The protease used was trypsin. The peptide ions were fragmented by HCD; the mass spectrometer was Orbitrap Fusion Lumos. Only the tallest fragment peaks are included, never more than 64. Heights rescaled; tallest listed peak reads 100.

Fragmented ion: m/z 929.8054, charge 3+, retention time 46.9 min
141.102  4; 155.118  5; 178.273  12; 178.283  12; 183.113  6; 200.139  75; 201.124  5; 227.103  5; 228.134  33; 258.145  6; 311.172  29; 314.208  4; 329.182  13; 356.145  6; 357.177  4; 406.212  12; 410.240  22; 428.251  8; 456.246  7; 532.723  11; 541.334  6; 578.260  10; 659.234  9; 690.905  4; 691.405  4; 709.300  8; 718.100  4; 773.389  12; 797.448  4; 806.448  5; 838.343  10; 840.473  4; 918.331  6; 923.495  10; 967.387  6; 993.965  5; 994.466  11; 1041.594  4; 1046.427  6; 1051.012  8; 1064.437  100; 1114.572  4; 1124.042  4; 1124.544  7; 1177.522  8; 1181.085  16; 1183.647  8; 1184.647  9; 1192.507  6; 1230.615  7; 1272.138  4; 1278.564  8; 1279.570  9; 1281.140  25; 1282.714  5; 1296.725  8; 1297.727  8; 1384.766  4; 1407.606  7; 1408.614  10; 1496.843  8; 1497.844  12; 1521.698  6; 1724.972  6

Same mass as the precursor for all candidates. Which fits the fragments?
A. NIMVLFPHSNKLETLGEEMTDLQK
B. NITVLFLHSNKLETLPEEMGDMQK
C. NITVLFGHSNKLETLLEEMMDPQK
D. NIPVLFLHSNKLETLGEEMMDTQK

Best fit: B

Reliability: secure, 99%
Labelled peaks:
- 1064.437: y9
- 200.139: a2
- 228.134: b2
- 311.172: b3-H2O
- 410.240: b4-H2O
- 329.182: b3
- 406.212: y3
- 532.723: y9^2
- 1408.614: y12 13C
- 838.343: y7
- 578.260: y5
- 659.234: internal-PEEMGD
- 1279.570: y11 13C
- 428.251: b4
- 1177.522: y10
- 1278.564: y11
- 709.300: y6
- 1124.544: y19^2 13C
- 1407.606: y12
- 356.145: internal-PEE
- 1046.427: y9-H2O
- 183.113: internal-TV-H2O
- 258.145: y2-NH3
- 541.334: b5
- 967.387: y8
- 227.103: internal-PE
- 201.124: internal-TV
- 993.965: y17^2
- 691.405: b12^2 13C
- 1272.138: y22-NH3^2
- 690.905: b12^2
- 314.208: internal-ITV
- 1124.042: y19^2